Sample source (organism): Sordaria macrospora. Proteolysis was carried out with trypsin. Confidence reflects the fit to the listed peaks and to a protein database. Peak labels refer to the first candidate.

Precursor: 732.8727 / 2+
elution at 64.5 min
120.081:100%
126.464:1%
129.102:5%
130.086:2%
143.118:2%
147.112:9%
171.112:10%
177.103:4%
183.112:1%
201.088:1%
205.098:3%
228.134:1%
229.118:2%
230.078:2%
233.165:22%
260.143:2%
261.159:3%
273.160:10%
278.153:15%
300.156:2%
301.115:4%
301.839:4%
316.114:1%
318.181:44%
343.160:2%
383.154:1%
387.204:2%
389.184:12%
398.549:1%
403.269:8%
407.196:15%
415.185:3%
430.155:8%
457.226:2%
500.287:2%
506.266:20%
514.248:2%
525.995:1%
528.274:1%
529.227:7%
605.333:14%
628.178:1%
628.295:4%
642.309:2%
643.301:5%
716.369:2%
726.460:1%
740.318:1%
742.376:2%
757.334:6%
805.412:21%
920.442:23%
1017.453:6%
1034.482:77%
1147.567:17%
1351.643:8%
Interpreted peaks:
mz,ion
147.112,y1
278.153,y2
407.196,y3
506.266,y4
605.333,y5
805.412,y7
920.442,y8
1034.482,y9
1147.567,y10
171.112,b2
318.181,b3
129.102,y1-18
130.086,y1-17
260.143,y2-18
389.184,y3-18
716.369,y6-18
1017.453,y9-17
143.118,a2
177.103,int(GF-28)
201.088,int(AE)
205.098,int(GF)
228.134,int(IN)
229.118,int(EV)
230.078,int(ND)
233.165,int(FI-28)
261.159,int(FI)
300.156,int(AEV)
301.115,int(NDA)
316.114,int(DAE)
343.160,int(IND)
415.185,int(DAEV)
430.155,int(NDAE)
457.226,int(EVVE)
120.081,F immonium
First choice: LGFINDAEVVEMK (99%)
PTMs: none; Elemental formula: C65H105N15O21S; Precursor error: -1.5 ppm; Cleavages seen: 10 of 12; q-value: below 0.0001; From protein: Helicase C-terminal domain-containing protein (SMACR_04070, A0A8S8ZMF1); Organism: Sordaria macrospora; Order not fixed by the main ion series: L1-G2, A7-E8